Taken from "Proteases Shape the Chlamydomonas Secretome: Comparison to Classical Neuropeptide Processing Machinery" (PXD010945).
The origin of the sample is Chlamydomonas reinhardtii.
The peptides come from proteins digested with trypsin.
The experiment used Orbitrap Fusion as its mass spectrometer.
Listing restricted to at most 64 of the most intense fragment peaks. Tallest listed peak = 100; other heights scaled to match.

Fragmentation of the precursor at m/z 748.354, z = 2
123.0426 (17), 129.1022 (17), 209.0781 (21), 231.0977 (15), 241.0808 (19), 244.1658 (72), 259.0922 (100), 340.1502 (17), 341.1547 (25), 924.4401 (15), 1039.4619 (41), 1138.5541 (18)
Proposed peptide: EEVVDEM[Oxidation]FTGVPK
ID confidence: 90%
Bonds covered: 5 of 12
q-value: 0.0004
Protein match: Uncharacterized protein (CHLRE_11g478800v5, A0A2K3D8I4)
Position in protein: 373-385
Species: Chlamydomonas reinhardtii
Neutral mass: 1494.693 Da
Order taken from the database: E6-V11, P12-K13
Fragment annotation: 259.0922 = b(2); 244.1658 = y(2); 1039.4619 = y(9); 241.0808 = b(2)-H2O; 1138.5541 = y(10); 129.1022 = y(1)-H2O; 340.1502 = b(3)-H2O; 924.4401 = y(8); 231.0977 = a(2)